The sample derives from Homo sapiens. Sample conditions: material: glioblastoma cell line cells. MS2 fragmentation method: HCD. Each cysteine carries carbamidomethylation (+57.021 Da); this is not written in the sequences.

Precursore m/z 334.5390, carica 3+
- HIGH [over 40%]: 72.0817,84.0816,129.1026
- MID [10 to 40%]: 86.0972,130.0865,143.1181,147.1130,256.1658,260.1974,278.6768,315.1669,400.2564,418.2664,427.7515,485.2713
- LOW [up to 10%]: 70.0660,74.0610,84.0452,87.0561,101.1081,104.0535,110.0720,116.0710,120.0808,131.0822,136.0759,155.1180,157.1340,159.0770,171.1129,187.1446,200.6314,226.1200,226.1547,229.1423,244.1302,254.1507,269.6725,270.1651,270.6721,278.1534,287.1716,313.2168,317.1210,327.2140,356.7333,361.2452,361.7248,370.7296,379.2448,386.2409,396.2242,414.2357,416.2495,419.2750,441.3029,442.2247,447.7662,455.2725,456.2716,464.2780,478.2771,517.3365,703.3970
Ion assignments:
147.1130  y1
74.0610  y1++
260.1974  y2
361.2452  y3
418.2664  y4
517.3365  y5
703.3970  y7
416.2495  y8++
171.1129  b2
414.2357  b4
485.2713  b5
129.1026  y1-H2O
130.0865  y1-NH3
400.2564  y4-H2O
200.6314  y4-H2O++
396.2242  b4-H2O
143.1181  a2
386.2409  a4
131.0822  int. GT-CO
159.0770  int. GT
244.1302  int. KD
315.1669  int. KDA
72.0817  Imm-V
84.0816  Imm-K-NH3
86.0972  Imm-L/I
101.1081  Imm-K
Match: AVKDAVGTLK
Match probability: 99%
Close rivals: none in contention
PTMs: none
Calculated monoisotopic mass: 1000.5917 Da
Protein match: Lysine-specific demethylase 3B (KDM3B, Q7LBC6)
Protein's organism: Homo sapiens
Measured neutral mass: 1000.595 Da
Residues whose order the peaks leave open: A1-V2